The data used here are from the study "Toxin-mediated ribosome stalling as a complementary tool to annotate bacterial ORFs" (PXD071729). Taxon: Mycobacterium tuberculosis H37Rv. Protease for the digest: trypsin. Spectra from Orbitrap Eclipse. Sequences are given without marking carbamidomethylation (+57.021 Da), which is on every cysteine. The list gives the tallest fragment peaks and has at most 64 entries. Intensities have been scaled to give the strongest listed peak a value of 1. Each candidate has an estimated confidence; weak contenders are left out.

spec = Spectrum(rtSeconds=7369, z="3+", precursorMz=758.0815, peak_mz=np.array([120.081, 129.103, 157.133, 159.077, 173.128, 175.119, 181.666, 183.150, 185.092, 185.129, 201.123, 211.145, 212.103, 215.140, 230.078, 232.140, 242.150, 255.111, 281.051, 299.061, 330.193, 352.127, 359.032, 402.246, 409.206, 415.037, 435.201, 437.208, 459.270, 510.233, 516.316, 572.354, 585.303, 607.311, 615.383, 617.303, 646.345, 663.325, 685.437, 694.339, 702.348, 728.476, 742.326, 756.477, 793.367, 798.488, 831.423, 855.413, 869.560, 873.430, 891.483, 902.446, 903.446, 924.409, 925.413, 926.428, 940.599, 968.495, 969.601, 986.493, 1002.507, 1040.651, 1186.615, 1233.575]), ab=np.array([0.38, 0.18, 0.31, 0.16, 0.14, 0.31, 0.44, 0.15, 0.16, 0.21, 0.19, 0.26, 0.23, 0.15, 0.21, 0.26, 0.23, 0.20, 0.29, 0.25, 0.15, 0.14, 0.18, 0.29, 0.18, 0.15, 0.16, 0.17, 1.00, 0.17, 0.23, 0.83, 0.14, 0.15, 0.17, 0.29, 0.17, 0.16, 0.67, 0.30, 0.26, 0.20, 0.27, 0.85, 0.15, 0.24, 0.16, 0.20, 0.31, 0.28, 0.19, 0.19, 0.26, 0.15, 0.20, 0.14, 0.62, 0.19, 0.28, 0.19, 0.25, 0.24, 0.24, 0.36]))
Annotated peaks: {"157.133": "a_2", "175.119": "y_1", "185.129": "b_2", "242.150": "b_3", "402.246": "y_4", "459.270": "y_5", "572.354": "y_6", "685.437": "y_7", "756.477": "y_8", "869.560": "y_9", "940.599": "y_10", "986.493": "b_10-H2O", "1233.575": "b_12"}
Match: AIGAQYDATINDVALAIIGGGLR
Confidence: almost certain, 99%
PTMs: none
Molecular formula: C100H166N28O32
Precursor mass error: +0.2 ppm
Matched intensity: 37%
Bonds covered: 11 of 22
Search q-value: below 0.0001
Source protein: Putative diacyglycerol O-acyltransferase Rv3480c (Rv3480c, P9WKA7)
Observed mass: 2271.223 Da
Order not fixed by the main ion series: A1-I2, A4-D12, G20-L22